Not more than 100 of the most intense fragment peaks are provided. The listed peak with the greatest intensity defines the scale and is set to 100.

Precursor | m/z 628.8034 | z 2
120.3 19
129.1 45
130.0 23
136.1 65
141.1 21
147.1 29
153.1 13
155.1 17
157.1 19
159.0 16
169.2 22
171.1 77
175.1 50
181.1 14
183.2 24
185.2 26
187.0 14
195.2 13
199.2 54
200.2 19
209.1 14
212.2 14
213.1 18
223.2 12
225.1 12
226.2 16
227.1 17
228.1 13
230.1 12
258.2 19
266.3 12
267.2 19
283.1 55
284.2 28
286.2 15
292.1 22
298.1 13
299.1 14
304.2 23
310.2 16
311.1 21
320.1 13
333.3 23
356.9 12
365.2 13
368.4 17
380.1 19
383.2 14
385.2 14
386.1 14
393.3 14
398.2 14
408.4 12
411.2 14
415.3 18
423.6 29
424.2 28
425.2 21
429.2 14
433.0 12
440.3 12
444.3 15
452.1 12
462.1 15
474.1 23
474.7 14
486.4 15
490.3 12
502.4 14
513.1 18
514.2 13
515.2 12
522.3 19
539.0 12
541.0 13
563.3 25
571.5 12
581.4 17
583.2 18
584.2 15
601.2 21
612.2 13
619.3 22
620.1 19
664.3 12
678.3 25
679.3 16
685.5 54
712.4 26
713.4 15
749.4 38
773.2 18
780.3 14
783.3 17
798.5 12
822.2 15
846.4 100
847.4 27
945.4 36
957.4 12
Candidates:
- [Ammonia-loss]-QTPTPADTESVK (very strong)
Molecular formula: C53H85N13O22
Bonds covered: 8 of 11
Protein's organism: Mus musculus
Residues whose order the peaks leave open: Q1-T2, T8-E9, S10-V11
Matched peaks: 129.1 = y1-H2O, 147.1 = y1, 185.2 = a2, 213.1 = b2, 292.1 = b3-H2O, 310.2 = b3, 333.3 = y3, 383.2 = a4, 411.2 = b4, 444.3 = y4-H2O, 490.3 = b5-H2O, 563.3 = y5, 678.3 = y6, 749.4 = y7, 846.4 = y8, 847.4 = y8 13C

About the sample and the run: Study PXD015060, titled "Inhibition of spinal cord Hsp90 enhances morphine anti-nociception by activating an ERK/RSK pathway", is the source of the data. Derived from Mus musculus. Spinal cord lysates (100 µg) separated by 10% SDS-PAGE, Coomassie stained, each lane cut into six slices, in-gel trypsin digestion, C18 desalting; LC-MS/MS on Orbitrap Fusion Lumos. The peptides were measured on Orbitrap Fusion Lumos. Fragment masses are of low resolution, good to about 0.5 m/z.